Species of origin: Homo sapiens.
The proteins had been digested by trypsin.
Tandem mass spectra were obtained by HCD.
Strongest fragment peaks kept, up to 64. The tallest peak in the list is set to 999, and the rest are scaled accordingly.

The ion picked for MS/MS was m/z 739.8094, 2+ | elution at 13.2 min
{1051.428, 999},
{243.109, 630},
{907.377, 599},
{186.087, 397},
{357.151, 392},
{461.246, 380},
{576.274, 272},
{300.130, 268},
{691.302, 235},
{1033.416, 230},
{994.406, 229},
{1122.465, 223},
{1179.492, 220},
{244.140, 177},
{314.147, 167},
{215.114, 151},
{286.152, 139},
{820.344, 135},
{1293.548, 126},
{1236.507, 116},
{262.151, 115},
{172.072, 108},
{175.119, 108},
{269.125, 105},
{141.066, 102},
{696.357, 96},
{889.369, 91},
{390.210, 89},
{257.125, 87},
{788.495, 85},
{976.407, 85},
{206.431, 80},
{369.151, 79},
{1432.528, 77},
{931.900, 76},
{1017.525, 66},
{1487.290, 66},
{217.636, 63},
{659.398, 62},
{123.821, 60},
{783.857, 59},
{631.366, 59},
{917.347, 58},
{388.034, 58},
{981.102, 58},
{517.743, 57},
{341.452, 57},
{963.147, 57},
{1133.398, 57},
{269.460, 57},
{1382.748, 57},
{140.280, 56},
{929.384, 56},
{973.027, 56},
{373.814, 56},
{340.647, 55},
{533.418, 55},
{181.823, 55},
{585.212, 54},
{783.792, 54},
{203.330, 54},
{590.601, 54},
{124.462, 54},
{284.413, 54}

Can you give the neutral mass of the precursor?
The expression (m/z − 1.00728) × 2 evaluates to 1477.604 Da.

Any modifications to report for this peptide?
Yes. Mods: carbamylation on the N-terminus.

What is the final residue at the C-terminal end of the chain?
Residue: arginine (R).

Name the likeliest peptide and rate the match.
- [Carbamyl]-AAGGGAGSSEDDAQSR	0.99

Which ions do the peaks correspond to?
int(GGG) = 172.072, y_1 = 175.119, b_2 = 186.087, a_3 = 215.114, b_3 = 243.109, y_2-H2O = 244.140, y_2 = 262.151, b_4 = 300.130, b_5 = 357.151, y_3 = 390.210, y_4 = 461.246, y_5 = 576.274, y_6 = 691.302, y_7 = 820.344, y_8-H2O = 889.369, y_8 = 907.377, y_9 = 994.406, y_10-H2O = 1033.416, y_10 = 1051.428, y_11 = 1122.465, y_12 = 1179.492, y_13 = 1236.507

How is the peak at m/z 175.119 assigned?
The ion y_1 gives the peak at m/z 175.119; it corresponds to the last residue (R), charge 1+.

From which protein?
Golgi phosphoprotein 3 (GOLPH3, Q9H4A6), residues 28 to 43.

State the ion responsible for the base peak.
m/z 1051.428 is y_10: the last 10 residues (GSSEDDAQSR), charge 1+.